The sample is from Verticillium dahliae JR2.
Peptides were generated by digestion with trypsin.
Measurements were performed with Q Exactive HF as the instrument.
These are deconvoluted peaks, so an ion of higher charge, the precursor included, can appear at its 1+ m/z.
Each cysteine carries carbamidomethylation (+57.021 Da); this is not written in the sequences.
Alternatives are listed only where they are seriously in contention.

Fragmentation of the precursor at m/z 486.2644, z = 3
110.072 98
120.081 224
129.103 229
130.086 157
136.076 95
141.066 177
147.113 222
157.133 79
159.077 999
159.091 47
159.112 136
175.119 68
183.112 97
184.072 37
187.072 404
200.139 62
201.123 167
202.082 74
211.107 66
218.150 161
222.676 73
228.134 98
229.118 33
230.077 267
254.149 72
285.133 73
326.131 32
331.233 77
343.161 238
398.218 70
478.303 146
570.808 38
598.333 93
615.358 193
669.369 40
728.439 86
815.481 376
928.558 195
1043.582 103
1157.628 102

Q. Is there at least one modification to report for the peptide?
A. No reportable modification.

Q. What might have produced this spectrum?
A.
* DALNDLSLHFLAK - 99%

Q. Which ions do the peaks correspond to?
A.
immonium H	110.072
immonium F	120.081
y1-H2O	129.103
y1-NH3	130.086
y1	147.113
a2	159.077
b2	187.072
y2-H2O	200.139
y2-NH3	201.123
internal ND-CO	202.082
y2	218.150
internal LN	228.134
internal DL	229.118
internal ND	230.077
internal HF	285.133
y3	331.233
internal LND	343.161
internal LHF	398.218
y4	478.303
y10-NH3^2+	570.808
y5-NH3	598.333
y5	615.358
y6	728.439
y7	815.481
y8	928.558
y9	1043.582
y10	1157.628

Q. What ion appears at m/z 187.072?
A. m/z 187.072: b2, the first 2 residues (DA), charge 1+.

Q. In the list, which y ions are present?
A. y1, y2, y3, y4, y5, y6, y7, y8, y9 and y10.

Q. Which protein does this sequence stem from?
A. T-complex protein 1 subunit delta (BJF96_g4746, A0A2J8FQA9), residues 304 to 316.

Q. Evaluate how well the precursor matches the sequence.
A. Expected m/z 486.2647; deviation -0.6 ppm.